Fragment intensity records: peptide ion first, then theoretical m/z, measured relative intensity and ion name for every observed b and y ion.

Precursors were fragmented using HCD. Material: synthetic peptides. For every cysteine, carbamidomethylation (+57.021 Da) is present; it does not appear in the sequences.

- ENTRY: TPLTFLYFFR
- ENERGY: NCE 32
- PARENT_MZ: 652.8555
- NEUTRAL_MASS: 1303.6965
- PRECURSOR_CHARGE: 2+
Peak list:
175.119; 19 (y1+) / 199.108; 46 (b2+) / 312.192; 44 (b3+) / 322.187; 9 (y2+) / 413.239; 24 (b4+) / 469.256; 18 (y3+)
497.263; 2 (y7++) / 560.308; 3 (b5+) / 602.332; 27 (y9++) / 632.319; 51 (y4+) / 673.392; 2 (b6+) / 745.403; 47 (y5+)
836.455; 2 (b7+) / 892.472; 66 (y6+) / 993.519; 100 (y7+) / 1106.603; 48 (y8+) / 1203.656; 5 (y9+)
END

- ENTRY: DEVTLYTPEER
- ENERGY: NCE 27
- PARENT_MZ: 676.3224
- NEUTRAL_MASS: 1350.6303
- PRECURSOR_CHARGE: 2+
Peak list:
175.119; 4 (y1+) / 245.077; 94 (b2+) / 304.162; 7 (y2+) / 316.156; 3 (y5++) / 344.145; 31 (b3+) / 397.688; 1 (y6++)
433.204; 1 (y3+) / 445.193; 27 (b4+) / 454.230; 1 (y7++) / 504.753; 1 (y8++) / 530.257; 38 (y4+) / 554.288; 2 (y9++)
558.277; 8 (b5+) / 631.305; 54 (y5+) / 721.340; 3 (b6+) / 794.368; 100 (y6+) / 822.388; 2 (b7+) / 907.452; 34 (y7+)
1008.500; 55 (y8+) / 1107.568; 6 (y9+)
END

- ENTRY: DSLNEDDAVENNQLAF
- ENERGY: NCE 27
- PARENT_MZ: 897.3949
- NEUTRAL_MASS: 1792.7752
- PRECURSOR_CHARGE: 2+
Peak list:
166.086; 77 (y1+) / 203.066; 21 (b2+) / 237.123; 100 (y2+) / 316.150; 15 (b3+) / 350.207; 16 (y3+) / 430.193; 42 (b4+)
478.266; 17 (y4+) / 559.236; 63 (b5+) / 674.263; 20 (b6+) / 789.290; 26 (b7+) / 835.394; 18 (y7+) / 860.327; 53 (b8+)
934.463; 16 (y8+) / 959.395; 97 (b9+) / 1088.438; 36 (b10+)
END

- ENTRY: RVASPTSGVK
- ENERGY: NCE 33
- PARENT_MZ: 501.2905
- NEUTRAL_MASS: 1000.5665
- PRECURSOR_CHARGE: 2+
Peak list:
147.113; 95 (y1+) / 246.181; 15 (y2+) / 303.203; 12 (y3+) / 306.677; 7 (b6++) / 390.235; 10 (y4+) / 414.246; 12 (b4+)
612.346; 13 (b6+) / 699.378; 10 (b7+) / 756.400; 100 (b8+) / 855.468; 60 (b9+)
END

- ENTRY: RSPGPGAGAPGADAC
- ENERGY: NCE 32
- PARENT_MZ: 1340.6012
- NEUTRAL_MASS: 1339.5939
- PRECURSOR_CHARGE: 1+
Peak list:
398.215; 4 (b4+) / 590.224; 27 (y6+) / 680.347; 4 (b8+) / 751.385; 9 (b9+) / 943.394; 5 (y11+) / 1091.523; 100 (b13+)
1097.468; 21 (y13+) / 1162.560; 5 (b14+)
END

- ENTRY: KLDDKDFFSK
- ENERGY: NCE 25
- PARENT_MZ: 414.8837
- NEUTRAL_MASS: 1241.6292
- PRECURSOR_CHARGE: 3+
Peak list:
147.113; 20 (y1+) / 234.145; 30 (y2+) / 242.186; 3 (b2+) / 264.644; 5 (y4++) / 300.671; 2 (b5++) / 322.158; 3 (y5++)
357.213; 32 (b3+) / 358.185; 15 (b6++) / 381.213; 32 (y3+) / 386.205; 20 (y6++) / 431.719; 5 (b7++) / 443.719; 98 (y7++)
472.240; 16 (b4+) / 501.232; 47 (y8++) / 505.253; 3 (b8++) / 528.282; 37 (y4+) / 548.769; 14 (b9++) / 557.774; 100 (y9++)
600.335; 7 (b5+) / 643.309; 48 (y5+) / 715.362; 2 (b6+) / 771.404; 4 (y6+) / 862.430; 1 (b7+) / 886.430; 6 (y7+)
1001.457; 5 (y8+)
END

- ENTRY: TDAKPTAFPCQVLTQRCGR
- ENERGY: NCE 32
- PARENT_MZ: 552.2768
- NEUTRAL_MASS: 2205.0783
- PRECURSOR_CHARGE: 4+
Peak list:
175.119; 3 (y1+) / 217.082; 4 (b2+) / 226.115; 1 (y5+++) / 288.119; 1 (b3+) / 343.179; 1 (b7++) / 392.171; 1 (y3+)
416.214; 1 (b4+) / 426.545; 1 (y10+++) / 445.735; 4 (y7++) / 458.896; 41 (y11+++) / 495.269; 8 (y8++) / 507.919; 3 (y12+++)
548.272; 1 (y4+) / 559.298; 22 (y9++) / 597.631; 2 (y15+++) / 614.314; 2 (b6+) / 639.314; 38 (y10++) / 676.331; 1 (y5+)
685.352; 24 (b7+) / 687.840; 100 (y11++) / 761.374; 4 (y12++) / 777.378; 1 (y6+) / 796.893; 2 (y13++) / 832.420; 9 (b8+)
890.463; 1 (y7+) / 895.943; 6 (y15++)
END

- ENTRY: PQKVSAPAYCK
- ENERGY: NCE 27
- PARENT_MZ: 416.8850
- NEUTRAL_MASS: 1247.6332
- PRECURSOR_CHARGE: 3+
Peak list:
147.113; 9 (y1+) / 226.119; 12 (b2+) / 306.179; 14 (b6++) / 307.143; 16 (y2+) / 319.652; 100 (y5++) / 354.214; 9 (b3+)
453.282; 7 (b4+) / 470.207; 21 (y3+) / 512.268; 7 (y9++) / 541.244; 26 (y4+) / 611.351; 16 (b6+) / 638.297; 51 (y5+)
709.334; 4 (y6+) / 796.366; 4 (y7+)
END